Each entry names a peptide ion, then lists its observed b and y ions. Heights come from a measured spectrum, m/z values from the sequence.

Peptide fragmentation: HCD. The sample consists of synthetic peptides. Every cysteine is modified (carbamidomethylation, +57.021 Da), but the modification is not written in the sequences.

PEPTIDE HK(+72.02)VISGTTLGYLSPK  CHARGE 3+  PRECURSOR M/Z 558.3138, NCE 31
664.37 [999] [y6+]
244.17 [383] [y2+]
331.20 [330] [y3+]
147.11 [239] [y1+]
338.18 [215] [b2+]
437.25 [183] [b3+]
550.33 [175] [b4+]
694.39 [119] [b6+]
896.48 [108] [b8+]
444.28 [106] [y4+]
607.34 [95] [y5+]
637.37 [93] [b5+]
505.29 [58] [b9++]
398.22 [52] [b7++]
304.18 [52] [y5++]
275.67 [48] [b4++]
1066.59 [41] [b10+]
615.33 [35] [b11++]
795.44 [23] [b7+]
562.30 [16] [y11++]
1009.57 [14] [b9+]
1229.65 [11] [b11+]
448.75 [8] [b8++]
347.70 [4] [b6++]
668.38 [4] [y13++]

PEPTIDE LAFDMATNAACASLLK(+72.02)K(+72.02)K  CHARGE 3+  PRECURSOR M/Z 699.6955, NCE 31
547.34 [999] [y3+]
660.43 [998] [y4+]
860.55 [881] [y6+]
185.13 [774] [b2+]
931.58 [669] [y7+]
347.23 [621] [y2+]
773.51 [444] [y5+]
147.11 [356] [y1+]
935.43 [322] [b9+]
864.39 [222] [b8+]
447.22 [214] [b4+]
330.72 [187] [y4++]
1006.47 [140] [b10+]
750.35 [120] [b7+]
649.30 [81] [b6+]
387.26 [58] [y5++]
332.20 [51] [b3+]
430.78 [47] [y6++]
578.26 [37] [b5+]
1166.50 [28] [b11+]
466.29 [23] [y7++]
1324.57 [5] [b13+]

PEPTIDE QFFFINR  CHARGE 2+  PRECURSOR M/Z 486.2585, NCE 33
696.38 [999] [y5+]
549.31 [779] [y4+]
402.25 [579] [y3+]
175.12 [275] [y1+]
289.16 [266] [y2+]
843.45 [135] [y6+]
276.13 [48] [b2+]
423.20 [24] [b3+]
275.16 [10] [y4++]
348.70 [6] [y5++]

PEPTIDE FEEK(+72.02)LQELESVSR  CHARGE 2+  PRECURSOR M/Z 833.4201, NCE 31
947.48 [999] [y8+]
1060.56 [683] [y9+]
277.12 [666] [b2+]
175.12 [616] [y1+]
819.42 [480] [y7+]
690.38 [461] [y6+]
448.25 [325] [y4+]
262.15 [299] [y2+]
577.29 [293] [y5+]
606.28 [251] [b4+]
1260.68 [234] [y10+]
719.36 [206] [b5+]
1389.72 [204] [y11+]
406.16 [127] [b3+]
976.46 [91] [b7+]
474.24 [66] [y8++]
361.22 [46] [y3+]
545.28 [43] [b8++]
653.31 [40] [b10++]
695.36 [33] [y11++]
746.36 [28] [b12++]
1491.72 [18] [b12+]
630.84 [14] [y10++]
847.42 [8] [b6+]
1305.62 [7] [b10+]
530.79 [7] [y9++]

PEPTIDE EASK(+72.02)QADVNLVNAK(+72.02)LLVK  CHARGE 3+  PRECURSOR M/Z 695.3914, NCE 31
857.55 [999] [y7+]
147.11 [380] [y1+]
956.61 [347] [y8+]
802.36 [310] [b7+]
901.43 [246] [b8+]
687.33 [211] [b6+]
246.18 [194] [y2+]
743.50 [191] [y6+]
1015.47 [170] [b9+]
672.47 [163] [y5+]
1128.55 [129] [b10+]
472.35 [112] [y4+]
359.27 [107] [y3+]
488.24 [85] [b4+]
616.29 [80] [b5+]
1069.70 [72] [y9+]
451.22 [65] [b8++]
508.24 [62] [b9++]
201.09 [62] [b2+]
564.78 [36] [b10++]
429.28 [34] [y7++]
1183.74 [33] [y10+]
1227.62 [16] [b11+]
401.68 [15] [b7++]
1397.84 [12] [y12+]
308.65 [10] [b5++]
535.35 [4] [y9++]

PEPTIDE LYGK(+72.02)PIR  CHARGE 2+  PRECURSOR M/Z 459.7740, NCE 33
642.39 [999] [y5+]
805.46 [384] [y6+]
385.26 [254] [y3+]
175.12 [89] [y1+]
585.37 [47] [y4+]
277.15 [46] [b2+]
334.18 [34] [b3+]
403.23 [30] [y6++]
293.19 [11] [y4++]
288.20 [7] [y2+]
321.70 [4] [y5++]
534.29 [3] [b4+]
631.34 [2] [b5+]

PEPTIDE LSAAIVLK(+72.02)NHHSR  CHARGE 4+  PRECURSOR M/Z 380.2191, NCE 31
482.26 [999] [y7++]
531.79 [502] [y8++]
343.20 [457] [b4+]
425.72 [384] [y6++]
272.16 [328] [b3+]
650.31 [246] [y5+]
175.12 [237] [y1+]
262.15 [235] [y2+]
399.21 [223] [y3+]
201.12 [154] [b2+]
623.85 [145] [y10++]
588.34 [137] [y9++]
536.27 [128] [y4+]
284.15 [125] [y6+++]
850.43 [123] [y6+]
325.66 [81] [y5++]
268.64 [61] [y4++]
321.84 [53] [y7+++]
659.37 [40] [y11++]
354.86 [33] [y8+++]
555.35 [24] [b6+]
963.51 [24] [y7+]
200.11 [16] [y3++]
672.38 [11] [b12++]
1062.58 [9] [y8+]
668.43 [2] [b7+]

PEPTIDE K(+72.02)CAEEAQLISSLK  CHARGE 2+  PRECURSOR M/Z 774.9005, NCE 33
147.11 [999] [y1+]
1188.65 [175] [y11+]
260.20 [175] [y2+]
434.26 [150] [y4+]
1117.61 [102] [y10+]
988.57 [83] [y9+]
347.23 [80] [y3+]
859.52 [67] [y8+]
547.34 [63] [y5+]

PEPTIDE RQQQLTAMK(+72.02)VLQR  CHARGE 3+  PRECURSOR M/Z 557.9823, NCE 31
715.45 [999] [y5+]
515.33 [854] [y4+]
175.12 [774] [y1+]
271.15 [740] [b4++]
541.28 [734] [b4+]
846.49 [664] [y6+]
917.52 [559] [y7+]
416.26 [518] [y3+]
957.49 [490] [b8+]
303.18 [347] [y2+]
1018.57 [342] [y8+]
755.42 [279] [b6+]
654.37 [238] [b5+]
413.23 [225] [b3+]
459.27 [203] [y7++]
358.23 [175] [y5++]
826.45 [175] [b7+]
207.12 [171] [b3++]
423.75 [132] [y6++]
378.21 [123] [b6++]
579.31 [66] [b9++]
1157.61 [56] [b9+]
628.84 [31] [b10++]

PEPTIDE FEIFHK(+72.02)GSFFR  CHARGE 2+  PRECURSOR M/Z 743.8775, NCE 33
277.12 [999] [b2+]
950.48 [781] [y7+]
1097.55 [756] [y8+]
813.43 [651] [y6+]
613.31 [597] [y5+]
175.12 [571] [y1+]
475.75 [536] [y7++]
1210.64 [205] [y9+]
605.82 [179] [y9++]
390.20 [161] [b3+]
322.19 [153] [y2+]
549.28 [151] [y8++]

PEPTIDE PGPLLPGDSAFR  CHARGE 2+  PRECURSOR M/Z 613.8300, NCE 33
749.36 [999] [y7+]
365.22 [217] [b4+]
862.44 [165] [y8+]
480.26 [129] [y4+]
175.12 [127] [y1+]
478.30 [118] [b5+]
155.08 [87] [b2+]
252.13 [85] [b3+]
1129.60 [79] [y11+]
975.53 [49] [y9+]
1072.58 [39] [y10+]
652.30 [34] [y6+]
375.18 [21] [y7++]
595.28 [18] [y5+]
536.79 [16] [y10++]
431.72 [13] [y8++]
393.22 [7] [y3+]
322.19 [7] [y2+]